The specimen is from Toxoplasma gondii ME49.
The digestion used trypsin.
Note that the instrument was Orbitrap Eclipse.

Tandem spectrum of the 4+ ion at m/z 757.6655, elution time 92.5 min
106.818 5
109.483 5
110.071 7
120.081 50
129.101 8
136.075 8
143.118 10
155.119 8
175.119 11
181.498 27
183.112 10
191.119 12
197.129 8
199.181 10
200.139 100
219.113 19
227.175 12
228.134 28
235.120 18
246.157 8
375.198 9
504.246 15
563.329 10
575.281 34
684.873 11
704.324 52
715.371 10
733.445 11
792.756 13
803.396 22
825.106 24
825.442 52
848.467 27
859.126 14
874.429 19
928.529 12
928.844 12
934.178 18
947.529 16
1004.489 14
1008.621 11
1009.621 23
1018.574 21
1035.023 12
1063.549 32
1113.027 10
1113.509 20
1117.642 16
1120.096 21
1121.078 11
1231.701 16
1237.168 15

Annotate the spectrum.
175.119 = y1; 563.329 = y4; 733.445 = y6; 848.467 = y7; 947.529 = y8; 1018.574 = y9; 1231.701 = y11; 684.873 = y12(2+); 1063.549 = y20(2+); 1120.096 = y21(2+); 792.756 = y22(3+); 1237.168 = y23(2+); 825.106 = y23(3+); 934.178 = y26(3+); 228.134 = b2; 1117.642 = b11; 200.139 = a2; 199.181 = internal-II-CO; 227.175 = internal-II; 235.120 = internal-PH; 110.071 = H immonium; 120.081 = F immonium; 825.442 = y23(3+) 13C

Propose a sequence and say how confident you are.
NIILTPHIGASTLEAQHNVAVDVALQFR
Chance of being right: 0.99